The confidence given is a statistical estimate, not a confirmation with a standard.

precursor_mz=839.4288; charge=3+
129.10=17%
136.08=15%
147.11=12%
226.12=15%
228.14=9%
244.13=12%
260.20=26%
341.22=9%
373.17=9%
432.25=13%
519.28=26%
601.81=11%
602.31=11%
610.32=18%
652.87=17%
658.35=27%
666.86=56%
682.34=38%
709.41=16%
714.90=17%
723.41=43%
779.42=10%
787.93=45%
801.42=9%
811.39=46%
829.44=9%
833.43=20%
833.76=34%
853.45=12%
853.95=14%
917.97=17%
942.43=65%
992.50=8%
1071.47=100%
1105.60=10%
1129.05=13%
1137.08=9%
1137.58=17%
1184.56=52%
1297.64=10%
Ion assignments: 147.11 [y1 +K], 260.20 [y2 +L], 432.25 [y4 +GD], 519.28 [y5 +S], 682.34 [y6 +Y], 811.39 [y7 +E], 942.43 [y8 +M], 1071.47 [y9 +E], 1184.56 [y10 +L], 1297.64 [y11 +L], 1137.08 [y19 2+], 244.13 [b2 +DK], 373.17 [b3 +E], 829.44 [b7], 992.50 [b8 +Y], 1105.60 [b9 +L], 610.32 [b10 2+ +N], 666.86 [b11 2+ +L], 723.41 [b12 2+ +L], 787.93 [b13 2+ +E], 853.45 [b14 2+ +M], 917.97 [b15 2+ +E], 1129.05 [b19 2+], 129.10 [y1-H2O], 226.12 [b2-H2O], 601.81 [b10-NH3 2+], 658.35 [b11-NH3 2+], 714.90 [b12-NH3 2+], 779.42 [b13-NH3 2+], 833.43 [prec-H2O 3+], 833.76 [prec-NH3 3+], 228.14 [internal LN], 341.22 [internal LNL], 136.08 [immonium Y], 602.31 [b10-NH3 2+ iso1], 853.95 [b14 2+ iso1], 1137.58 [y19 2+ iso1]
Match: DKENTKLYLNLLEMEYSGDLK
Chance of being right: 99%
Other possibilities: nothing close
Modified residues: none
Molecular formula: C111H178N26O38S
Calculated monoisotopic mass: 2515.2516 Da
Precursor mass error: +5.1 ppm
Bonds covered: 15 of 20
Protein: Pre-mRNA-processing factor 39 (PRPF39, Q86UA1)
Protein positions: 523-543
Taxon: Homo sapiens
Neutral mass: 2515.265 Da
Residues whose order the peaks leave open: D1-K2, N4-L7, G18-D19

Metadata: In terms of species, the sample is from Homo sapiens. Proteolysis: trypsin. The spectra were recorded with HCD fragmentation.